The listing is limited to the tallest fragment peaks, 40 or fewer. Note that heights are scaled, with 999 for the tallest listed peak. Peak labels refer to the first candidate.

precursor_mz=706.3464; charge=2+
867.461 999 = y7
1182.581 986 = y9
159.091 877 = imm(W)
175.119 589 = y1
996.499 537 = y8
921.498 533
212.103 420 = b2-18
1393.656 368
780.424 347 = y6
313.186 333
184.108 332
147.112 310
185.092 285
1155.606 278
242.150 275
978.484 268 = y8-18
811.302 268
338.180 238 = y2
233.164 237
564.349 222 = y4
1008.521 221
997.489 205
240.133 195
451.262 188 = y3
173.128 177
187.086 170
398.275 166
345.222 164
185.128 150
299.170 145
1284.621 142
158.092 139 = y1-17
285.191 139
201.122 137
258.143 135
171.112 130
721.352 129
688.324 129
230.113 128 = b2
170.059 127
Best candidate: QTWESSEILYR
P(correct): 99%
Mods: none; Molecular formula: C63H94N16O21; Calculated mass: 1410.6779 Da; Cleavages seen: 8 of 10; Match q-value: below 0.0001; Order not fixed by the main ion series: Q1-T2, S6-E7

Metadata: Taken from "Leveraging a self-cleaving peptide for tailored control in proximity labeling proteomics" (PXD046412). Organism(s): Homo sapiens. Sample conditions: material: cells; extract: streptavidin pull-down of biotinylated proteins. Proteins were digested with trypsin. The spectra were recorded on Q Exactive HF. Fragments with a clear isotope pattern were recalculated as singly charged ions.